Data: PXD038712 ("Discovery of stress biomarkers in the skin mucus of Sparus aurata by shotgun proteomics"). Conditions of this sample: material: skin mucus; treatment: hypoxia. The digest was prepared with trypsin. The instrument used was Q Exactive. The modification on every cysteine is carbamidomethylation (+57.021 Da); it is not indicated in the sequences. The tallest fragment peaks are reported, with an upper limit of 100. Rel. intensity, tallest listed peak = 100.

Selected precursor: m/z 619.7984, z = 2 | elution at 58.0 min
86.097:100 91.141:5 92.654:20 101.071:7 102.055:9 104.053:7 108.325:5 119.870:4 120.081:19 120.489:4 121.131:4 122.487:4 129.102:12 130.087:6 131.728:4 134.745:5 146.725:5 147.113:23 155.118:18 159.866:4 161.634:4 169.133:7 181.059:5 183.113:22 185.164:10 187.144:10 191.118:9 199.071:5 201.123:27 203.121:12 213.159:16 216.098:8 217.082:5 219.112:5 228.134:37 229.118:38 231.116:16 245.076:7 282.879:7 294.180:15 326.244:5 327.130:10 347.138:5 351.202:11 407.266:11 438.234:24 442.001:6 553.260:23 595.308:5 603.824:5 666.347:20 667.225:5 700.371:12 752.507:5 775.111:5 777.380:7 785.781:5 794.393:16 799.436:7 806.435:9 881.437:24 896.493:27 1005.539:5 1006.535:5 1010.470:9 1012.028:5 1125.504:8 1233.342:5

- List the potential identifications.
  LDESQIDSGFK
How sure: almost certain, 99%

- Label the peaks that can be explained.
  147.113 y1 | 294.180 y2 | 351.202 y3 | 438.234 y4 | 553.260 y5 | 666.347 y6 | 881.437 y8 | 1010.470 y9 | 1125.504 y10 | 229.118 b2 | 129.102 y1-H2O | 130.087 y1-NH3 | 777.380 y7-NH3 | 201.123 a2 | 199.071 int(ES-H2O) | 216.098 int(SQ) | 217.082 int(ES) | 245.076 int(DE) | 86.097 imm(L/I) | 101.071 imm(Q) | 102.055 imm(E) | 120.081 imm(F)

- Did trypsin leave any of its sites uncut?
  No missed sites.